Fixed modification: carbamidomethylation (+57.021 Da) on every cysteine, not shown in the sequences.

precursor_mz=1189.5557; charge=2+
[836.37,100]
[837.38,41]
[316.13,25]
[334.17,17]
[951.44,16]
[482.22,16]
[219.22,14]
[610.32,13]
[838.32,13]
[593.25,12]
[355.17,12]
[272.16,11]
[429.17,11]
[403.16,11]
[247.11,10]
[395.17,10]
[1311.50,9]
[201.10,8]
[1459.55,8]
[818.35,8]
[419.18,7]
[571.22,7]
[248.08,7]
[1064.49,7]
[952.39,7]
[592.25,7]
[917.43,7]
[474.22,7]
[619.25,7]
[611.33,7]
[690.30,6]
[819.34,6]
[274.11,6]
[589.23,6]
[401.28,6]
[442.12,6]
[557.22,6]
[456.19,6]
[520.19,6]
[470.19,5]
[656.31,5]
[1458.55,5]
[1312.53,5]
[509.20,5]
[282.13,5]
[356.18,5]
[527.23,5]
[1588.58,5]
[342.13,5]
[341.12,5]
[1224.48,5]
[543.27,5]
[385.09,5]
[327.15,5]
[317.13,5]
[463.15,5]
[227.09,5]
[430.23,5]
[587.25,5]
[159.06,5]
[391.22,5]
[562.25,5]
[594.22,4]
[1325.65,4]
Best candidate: FVSLASWEFSCIDPEQSFTK [0.99]
Mods: only the fixed ones | Calculated mass: 2377.0936 Da | Error: +1.3 ppm | Explained intensity: 62% | Protein: Uncharacterized protein (Tery_1090, Q116W8) | Position in protein: 254-273 | Species: Trichodesmium erythraeum
Annotated peaks: 159.06 -> imm(W), 219.22 -> a2, 247.11 -> b2, 248.08 -> y2, 316.13 -> b3-H2O, 334.17 -> b3, 395.17 -> y3, 419.18 -> a4, 429.17 -> b4-H2O, 482.22 -> y4, 587.25 -> b6-H2O, 592.25 -> y5-H2O, 593.25 -> y5-NH3, 594.22 -> y5-NH3 isotope, 610.32 -> y5, 611.33 -> y5 isotope, 656.31 -> y11^2+, 818.35 -> y7-H2O, 836.37 -> y7, 837.38 -> y7 isotope, 951.44 -> y8, 952.39 -> y8 isotope, 1064.49 -> y9, 1224.48 -> y10, 1311.50 -> y11, 1312.53 -> y11 isotope, 1458.55 -> y12

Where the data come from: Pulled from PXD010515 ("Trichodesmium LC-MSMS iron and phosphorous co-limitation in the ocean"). organism=Trichodesmium erythraeum IMS101. Trichodesmium erythraeum IMS101 was grown under replete, iron-limited, phosphorus-limited and Fe/P co-limited conditions. Cell lines had been selected under 380 or 750 ppm CO2 for about 7 years. The study compares label-free proteomes across nutrient and CO2 treatments with three biological replicates each. Sample conditions: strain: IMS101. Cleaved with trypsin. Measurements were performed with Orbitrap Fusion as the instrument. Fragment m/z values are accurate only to about 0.5.